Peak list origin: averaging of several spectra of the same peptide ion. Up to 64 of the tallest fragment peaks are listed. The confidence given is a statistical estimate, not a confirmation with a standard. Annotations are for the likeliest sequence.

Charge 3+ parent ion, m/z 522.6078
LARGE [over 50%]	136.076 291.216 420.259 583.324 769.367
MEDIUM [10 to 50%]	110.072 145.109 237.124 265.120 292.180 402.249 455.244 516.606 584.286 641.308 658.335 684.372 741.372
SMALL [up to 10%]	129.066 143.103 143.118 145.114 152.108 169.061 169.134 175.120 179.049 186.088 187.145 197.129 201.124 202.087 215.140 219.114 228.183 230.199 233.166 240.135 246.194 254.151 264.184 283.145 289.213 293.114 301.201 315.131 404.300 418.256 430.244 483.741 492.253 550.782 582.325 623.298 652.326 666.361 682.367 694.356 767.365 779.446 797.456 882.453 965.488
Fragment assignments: 291.216 [y1] | 420.259 [y2] | 583.324 [y3] | 684.372 [y4] | 797.456 [y5] | 292.180 [b1] | 455.244 [b2] | 584.286 [b3] | 641.308 [b4] | 769.367 [b5] | 882.453 [b6] | 402.249 [y2-H2O] | 666.361 [y4-H2O] | 779.446 [y5-H2O] | 623.298 [b4-H2O] | 965.488 [b7-H2O] | 264.184 [a1] | 741.372 [a5] | 516.606 [prec-H2O+++] | 186.088 [int(GQ)] | 187.145 [int(LT-CO)] | 197.129 [int(LT-H2O)] | 215.140 [int(LT)] | 237.124 [int(TY-CO)] | 265.120 [int(TY)] | 293.114 [int(YE)] | 315.131 [int(EGQ)] | 136.076 [imm. Y] | 145.109 [tag ion]
Leading candidate: (+144.10)-FYEGQLTYEK(+144.10)
Assignment confidence: 99%
Other possibilities: none
PTMs: an iTRAQ 4-plex tag on the N-terminus and an iTRAQ 4-plex tag on K10 | Chemical formula: C68[13C]6H108N14[15N]2O21 | Matched intensity: 80% | Organism: Plasmodium falciparum | Order not shown by the fragments: none

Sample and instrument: The material is from Plasmodium falciparum. Frag. method: HCD.